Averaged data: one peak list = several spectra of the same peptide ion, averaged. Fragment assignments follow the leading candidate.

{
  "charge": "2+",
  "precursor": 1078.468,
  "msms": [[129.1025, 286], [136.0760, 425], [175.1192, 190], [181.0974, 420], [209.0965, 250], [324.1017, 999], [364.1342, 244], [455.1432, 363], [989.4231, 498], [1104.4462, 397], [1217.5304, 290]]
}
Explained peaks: 989.42 is y_8, 1104.45 is y_9, 1217.53 is y_10, 324.10 is b_2, 455.14 is b_3, 129.10 is y_1-H2O, 136.08 is Imm-Y
First choice: YC[Carbamidomethyl]MIGGASVIN[Deamidated]GHMEIC[Carbamidomethyl]DK (0.90)
Mods: carbamidomethylation on C2, deamidation on N11 and carbamidomethylation on C17
Share of listed intensity explained: 75%
Cleavages seen: 5 of 18
Protein: UDP-3-O-(3-hydroxymyristoyl)glucosamine N-acyltransferase (lpxD, P21645)
Protein's organism: Escherichia coli
Residues whose order the peaks leave open: Y1-C2, I4-V9, G12-K19

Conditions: Sample organism: Escherichia coli. Fragmentation mode: HCD.